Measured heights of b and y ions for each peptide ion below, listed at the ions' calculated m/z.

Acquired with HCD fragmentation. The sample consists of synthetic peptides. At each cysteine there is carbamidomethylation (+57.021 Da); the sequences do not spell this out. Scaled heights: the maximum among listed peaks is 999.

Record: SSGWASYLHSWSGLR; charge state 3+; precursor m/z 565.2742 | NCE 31
175.071; 180 [b2]
175.119; 76 [y1]
232.093; 29 [b3]
288.203; 9 [y2]
345.224; 43 [y3]
418.172; 65 [b4]
421.717; 336 [y7(2+)]
432.257; 126 [y4]
478.259; 120 [y8(2+)]
489.209; 31 [b5]
559.791; 166 [y9(2+)]
603.307; 504 [y10(2+)]
618.336; 180 [y5]
638.825; 999 [y11(2+)]
705.368; 600 [y6]
731.865; 172 [y12(2+)]
760.376; 431 [y13(2+)]
803.892; 75 [y14(2+)]
842.427; 588 [y7]
955.511; 197 [y8]
1118.574; 74 [y9]
1205.606; 92 [y10]
1276.643; 60 [y11]

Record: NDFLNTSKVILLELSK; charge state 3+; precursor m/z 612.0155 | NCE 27
147.113; 28 [y1]
230.077; 291 [b2]
234.145; 59 [y2]
347.229; 64 [y3]
351.723; 24 [y6(2+)]
377.146; 173 [b3]
408.265; 15 [y7(2+)]
460.727; 29 [b8(2+)]
476.271; 101 [y4]
490.230; 20 [b4]
510.261; 32 [b9(2+)]
521.847; 22 [y9(2+)]
565.363; 35 [y10(2+)]
589.356; 204 [y5]
604.273; 11 [b5]
615.887; 102 [y11(2+)]
623.346; 14 [b11(2+)]
672.909; 441 [y12(2+)]
702.440; 398 [y6]
705.320; 15 [b6]
729.451; 621 [y13(2+)]
792.352; 9 [b7]
802.985; 999 [y14(2+)]
815.524; 183 [y7]
860.498; 336 [y15(2+)]
914.592; 101 [y8]
920.447; 40 [b8]
1019.516; 97 [b9]
1042.687; 20 [y9]
1129.719; 31 [y10]
1132.600; 23 [b10]
1230.767; 18 [y11]
1245.684; 10 [b11]

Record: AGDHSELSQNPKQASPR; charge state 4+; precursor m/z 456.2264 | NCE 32
129.066; 82 [b2]
175.119; 133 [y1]
244.093; 9 [b3]
272.172; 270 [y2]
299.117; 17 [b6(2+)]
343.701; 124 [y6(2+)]
355.659; 30 [b7(2+)]
359.204; 255 [y3]
381.152; 56 [b4]
392.227; 497 [y7(2+)]
399.175; 52 [b8(2+)]
430.241; 439 [y4]
449.249; 296 [y8(2+)]
463.204; 28 [b9(2+)]
468.184; 107 [b5]
513.278; 176 [y9(2+)]
520.226; 11 [b10(2+)]
526.938; 341 [y14(3+)]
556.794; 999 [y10(2+)]
558.299; 943 [y5]
565.280; 149 [y15(3+)]
584.287; 867 [y16(3+)]
597.226; 440 [b6]
613.336; 379 [y11(2+)]
677.857; 213 [y12(2+)]
686.394; 163 [y6]
696.829; 13 [b13(2+)]
710.310; 166 [b7]
721.373; 392 [y13(2+)]
783.447; 644 [y7]
797.342; 57 [b8]
897.490; 177 [y8]
925.401; 31 [b9]
1025.549; 16 [y9]
1039.444; 16 [b10]
1112.581; 16 [y10]

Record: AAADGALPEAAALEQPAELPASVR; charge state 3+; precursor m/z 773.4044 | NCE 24
143.081; 58 [b2]
175.119; 78 [y1]
214.119; 24 [b3]
329.146; 40 [b4]
386.167; 46 [b5]
457.204; 97 [b6]
470.267; 555 [y9(2+)]
529.309; 396 [y5]
534.296; 52 [y10(2+)]
570.288; 265 [b7]
642.393; 169 [y6]
771.436; 117 [y7]
796.384; 48 [b9]
842.473; 95 [y8]
867.421; 60 [b10]
874.963; 238 [y17(2+)]
931.505; 47 [y18(2+)]
938.458; 108 [b11]
939.526; 999 [y9]
1009.495; 266 [b12]
1067.584; 128 [y10]
1122.579; 76 [b13]
1196.627; 89 [y11]
1251.622; 68 [b14]
1379.680; 108 [b15]

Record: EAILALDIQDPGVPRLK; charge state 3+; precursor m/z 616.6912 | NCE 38
147.113; 7 [y1]
201.087; 209 [b2]
257.179; 4 [y4(2+)]
260.197; 8 [y2]
314.171; 83 [b3]
383.750; 81 [y7(2+)]
416.298; 9 [y3]
427.255; 11 [b4]
441.264; 4 [y8(2+)]
498.292; 14 [b5]
505.293; 6 [y9(2+)]
513.351; 290 [y4]
561.835; 13 [y10(2+)]
612.419; 23 [y5]
619.349; 10 [y11(2+)]
669.441; 78 [y6]
675.891; 9 [y12(2+)]
711.409; 9 [y13(2+)]
726.403; 5 [b7]
766.493; 999 [y7]
881.520; 70 [y8]
1009.579; 68 [y9]
1122.663; 24 [y10]
1237.690; 29 [y11]
1350.774; 5 [y12]
1421.811; 5 [y13]